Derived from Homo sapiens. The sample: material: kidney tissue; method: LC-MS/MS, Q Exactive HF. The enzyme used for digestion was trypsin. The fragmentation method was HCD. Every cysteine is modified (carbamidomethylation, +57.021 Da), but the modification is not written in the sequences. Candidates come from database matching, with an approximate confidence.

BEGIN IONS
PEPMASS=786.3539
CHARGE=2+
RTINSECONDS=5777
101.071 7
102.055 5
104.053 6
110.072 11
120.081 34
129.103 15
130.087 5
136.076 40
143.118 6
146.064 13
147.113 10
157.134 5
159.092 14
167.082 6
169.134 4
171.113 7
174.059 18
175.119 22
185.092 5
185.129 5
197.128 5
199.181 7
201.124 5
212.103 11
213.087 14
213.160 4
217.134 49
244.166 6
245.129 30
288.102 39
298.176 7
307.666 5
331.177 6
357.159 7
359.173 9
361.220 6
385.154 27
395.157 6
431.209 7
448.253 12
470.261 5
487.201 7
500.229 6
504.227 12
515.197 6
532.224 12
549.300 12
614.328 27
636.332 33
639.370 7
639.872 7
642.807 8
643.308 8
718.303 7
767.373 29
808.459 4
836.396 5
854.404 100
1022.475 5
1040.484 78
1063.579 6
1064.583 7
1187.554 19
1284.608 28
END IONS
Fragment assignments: 175.119 = y1 +R; 361.220 = y3 +SV; 448.253 = y4 +S; 549.300 = y5 +T; 636.332 = y6 +S; 767.373 = y7 +M; 854.404 = y8 +S; 1040.484 = y9 +W; 1187.554 = y10 +F; 1284.608 = y11 +P; 642.807 = y11^2; 174.059 = b1 +[+42.0106]-M; 288.102 = b2 +N; 385.154 = b3 +P; 532.224 = b4 +F; 718.303 = b5 +W; 836.396 = y8-H2O; 1022.475 = y9-H2O; 515.197 = b4-NH3; 146.064 = a1; 357.159 = a3; 504.227 = a4; 212.103 = int. NP; 217.134 = int. PF-CO; 245.129 = int. PF; 359.173 = int. NPF; 431.209 = int. PFW; 104.053 = Imm-M; 120.081 = Imm-F; 159.092 = Imm-W; 643.308 = y11^2 M+1
Candidate: [+42.0106]-MNPFWSMSTSSVR (firm)
Modified residues: acetylation on the N-terminus | Matched intensity: 71% | Cleavages seen: 11 of 12 | Protein match: AKT-interacting protein (AKTIP, Q9H8T0) | Residues: 1-13 | Species: Homo sapiens | Precursor neutral mass: 1570.693 Da | Order taken from the database: S11-V12